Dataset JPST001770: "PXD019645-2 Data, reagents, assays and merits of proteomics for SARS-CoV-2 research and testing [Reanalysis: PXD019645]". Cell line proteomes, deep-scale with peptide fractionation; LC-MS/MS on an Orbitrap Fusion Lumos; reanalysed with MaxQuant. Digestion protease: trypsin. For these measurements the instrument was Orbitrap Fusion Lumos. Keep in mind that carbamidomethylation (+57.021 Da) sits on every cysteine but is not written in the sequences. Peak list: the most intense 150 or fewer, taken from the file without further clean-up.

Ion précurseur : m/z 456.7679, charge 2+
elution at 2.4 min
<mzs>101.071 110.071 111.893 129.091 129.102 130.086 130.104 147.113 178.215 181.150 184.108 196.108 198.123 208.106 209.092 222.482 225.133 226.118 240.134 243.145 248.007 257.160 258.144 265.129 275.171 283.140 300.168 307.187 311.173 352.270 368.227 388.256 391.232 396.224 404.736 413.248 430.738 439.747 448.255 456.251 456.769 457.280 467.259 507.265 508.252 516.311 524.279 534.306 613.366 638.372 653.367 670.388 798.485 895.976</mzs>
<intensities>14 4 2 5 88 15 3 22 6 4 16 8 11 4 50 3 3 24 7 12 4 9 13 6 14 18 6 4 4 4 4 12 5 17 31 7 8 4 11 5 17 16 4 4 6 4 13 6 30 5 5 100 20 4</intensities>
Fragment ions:
Imm-Q: 101.071
y1-18: 129.102
y1-17: 130.086
y1-18+i: 130.104
y1: 147.113
b2-18: 225.133
b2-17: 226.118
b2: 243.145
y2-18: 257.160
y2-17: 258.144
y2: 275.171
b3-17: 283.140
b3: 300.168
y5^2: 307.187
b6-17^2: 311.173
y3: 388.256
y7-17^2: 391.232
int. GPQL: 396.224
precursor-17^2: 448.255
precursor^2: 456.769
int. PQLQ: 467.259
b5-18: 507.265
b5-17: 508.252
y4: 516.311
y5: 613.366
y6-17: 653.367
y6: 670.388
y7: 798.485
Candidate: NKGPQLQK [99%]
PTMs: none
Matched intensity: 67%
Measured neutral mass: 911.521 Da
Order not shown by the fragments: none